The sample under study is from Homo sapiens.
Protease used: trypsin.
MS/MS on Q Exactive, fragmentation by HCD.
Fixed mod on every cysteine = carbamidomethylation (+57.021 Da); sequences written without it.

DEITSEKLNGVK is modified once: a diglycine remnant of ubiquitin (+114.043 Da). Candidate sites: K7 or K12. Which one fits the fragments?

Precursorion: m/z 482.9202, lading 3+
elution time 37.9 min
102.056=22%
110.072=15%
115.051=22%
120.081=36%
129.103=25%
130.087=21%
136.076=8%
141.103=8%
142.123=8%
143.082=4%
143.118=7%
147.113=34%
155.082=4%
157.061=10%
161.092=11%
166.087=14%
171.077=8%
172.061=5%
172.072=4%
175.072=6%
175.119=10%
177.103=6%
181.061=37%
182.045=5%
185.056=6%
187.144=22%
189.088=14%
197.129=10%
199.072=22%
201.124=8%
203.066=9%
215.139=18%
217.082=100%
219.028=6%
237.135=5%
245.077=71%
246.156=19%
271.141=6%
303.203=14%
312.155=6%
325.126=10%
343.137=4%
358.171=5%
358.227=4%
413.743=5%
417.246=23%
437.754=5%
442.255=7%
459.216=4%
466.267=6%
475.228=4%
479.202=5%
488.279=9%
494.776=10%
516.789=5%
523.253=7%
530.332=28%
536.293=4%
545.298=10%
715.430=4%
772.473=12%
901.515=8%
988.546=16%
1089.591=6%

The modification must be on K7, not on K12, to fit y1 at 147.113, y3 at 303.203 and y5 at 530.332. The site is K7, and the peptide is written DEITSEK[GG]LNGVK.

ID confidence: very strong, 99%
Ion assignments: Imm-E (102.056); y1-18 (129.103); y1-17 (130.087); y1 (147.113); int(TS-28) (161.092); int(TS-18) (171.077); int(NG) (172.072); int(IT-28) (187.144); int(TS) (189.088); int(IT-18) (197.129); int(IT) (215.139); a2 (217.082); b2 (245.077); int(NGV) (271.141); y3 (303.203); y4 (417.246); y7-18(2+) (442.255); y8(2+) (494.776); y5 (530.332); y9-18(2+) (536.293); y9(2+) (545.298); y6 (772.473); y7 (901.515); y8 (988.546); y9 (1089.591)